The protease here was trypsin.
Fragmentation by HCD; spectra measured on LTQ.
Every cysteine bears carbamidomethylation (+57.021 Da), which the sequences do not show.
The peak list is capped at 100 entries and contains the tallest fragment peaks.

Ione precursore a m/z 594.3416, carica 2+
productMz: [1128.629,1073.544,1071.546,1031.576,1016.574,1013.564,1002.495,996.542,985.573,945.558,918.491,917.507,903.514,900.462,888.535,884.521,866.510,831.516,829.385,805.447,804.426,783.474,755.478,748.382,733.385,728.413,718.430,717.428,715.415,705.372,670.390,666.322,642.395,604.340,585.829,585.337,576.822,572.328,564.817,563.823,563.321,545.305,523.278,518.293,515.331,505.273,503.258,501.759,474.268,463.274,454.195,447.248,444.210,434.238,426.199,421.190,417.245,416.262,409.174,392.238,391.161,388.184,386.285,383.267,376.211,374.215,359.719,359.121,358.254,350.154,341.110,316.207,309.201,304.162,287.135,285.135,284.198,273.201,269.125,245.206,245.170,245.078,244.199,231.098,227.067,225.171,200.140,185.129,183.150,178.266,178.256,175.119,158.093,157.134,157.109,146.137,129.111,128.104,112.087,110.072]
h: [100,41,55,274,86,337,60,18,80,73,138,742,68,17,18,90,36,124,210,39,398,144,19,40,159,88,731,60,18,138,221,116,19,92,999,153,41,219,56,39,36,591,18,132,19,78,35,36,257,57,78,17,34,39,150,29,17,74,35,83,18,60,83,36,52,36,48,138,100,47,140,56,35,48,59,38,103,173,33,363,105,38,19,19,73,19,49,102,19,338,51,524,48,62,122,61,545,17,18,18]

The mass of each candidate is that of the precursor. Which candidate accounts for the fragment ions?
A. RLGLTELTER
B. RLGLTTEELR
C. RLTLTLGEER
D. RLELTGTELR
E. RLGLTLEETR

The answer is A.

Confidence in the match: secure, 99%
Explained peaks: 112.087 -> imm. R-NH3 | 157.109 -> y1-H2O | 158.093 -> y1-NH3 | 175.119 -> y1 | 284.198 -> int(LGL) | 287.135 -> y2-NH3 | 304.162 -> y2 | 309.201 -> b3-H2O | 388.184 -> y3-NH3 | 392.238 -> b7++ | 518.293 -> y4 | 585.337 -> precursor-H2O++ | 585.829 -> precursor-NH3++ | 642.395 -> a6 | 670.390 -> b6 | 748.382 -> y6 | 755.478 -> a7 | 783.474 -> b7 | 866.510 -> b8-H2O | 884.521 -> b8 | 918.491 -> y8 | 985.573 -> a9 | 996.542 -> b9-NH3 | 1013.564 -> b9 | 1031.576 -> y9